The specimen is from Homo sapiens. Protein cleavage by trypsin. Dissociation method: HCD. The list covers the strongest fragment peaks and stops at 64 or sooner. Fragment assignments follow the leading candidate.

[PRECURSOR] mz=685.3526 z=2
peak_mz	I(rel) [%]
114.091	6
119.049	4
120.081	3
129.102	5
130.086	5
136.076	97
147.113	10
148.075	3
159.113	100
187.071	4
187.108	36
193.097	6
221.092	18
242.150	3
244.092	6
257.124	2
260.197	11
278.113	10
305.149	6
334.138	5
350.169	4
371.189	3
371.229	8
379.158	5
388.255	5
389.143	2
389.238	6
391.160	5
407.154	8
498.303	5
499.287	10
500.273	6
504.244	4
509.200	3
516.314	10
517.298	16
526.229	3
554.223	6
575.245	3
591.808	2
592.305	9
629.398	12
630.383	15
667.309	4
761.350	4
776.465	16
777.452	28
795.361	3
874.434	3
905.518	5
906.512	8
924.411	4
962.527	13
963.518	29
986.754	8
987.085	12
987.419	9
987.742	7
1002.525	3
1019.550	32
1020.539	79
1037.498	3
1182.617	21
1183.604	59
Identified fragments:
| m/z | ion |
|---|---|
| 147.113 | y1 |
| 260.197 | y2 |
| 389.238 | y3 |
| 517.298 | y4 |
| 630.383 | y5 |
| 777.452 | y6 |
| 963.518 | y8 |
| 1020.539 | y9 |
| 1183.604 | y10 |
| 592.305 | y10^2 |
| 187.108 | b2 |
| 350.169 | b3 |
| 129.102 | y1-18 |
| 130.086 | y1-17 |
| 371.229 | y3-18 |
| 499.287 | y4-18 |
| 500.273 | y4-17 |
| 1002.525 | y9-18 |
| 575.245 | b6-18 |
| 159.113 | a2 |
| 187.071 | internal GE |
| 193.097 | internal YG-28 |
| 221.092 | internal YG |
| 242.150 | internal IQ |
| 244.092 | internal GGE |
| 278.113 | internal YGG |
| 334.138 | internal GEF |
| 391.160 | internal GGEF |
| 407.154 | internal YGGE |
| 120.081 | Imm-F |
| 136.076 | Imm-Y |
Matches:
- SVYGGEFIQQ[Deamidated]LK - 0.60
- SVYGGEFIQ[Deamidated]QLK - 0.40
These differ only in where the modification sits.
Protein match: Regulation of nuclear pre-mRNA domain-containing protein 1B (RPRD1B, Q9NQG5)
Protein positions: 115-126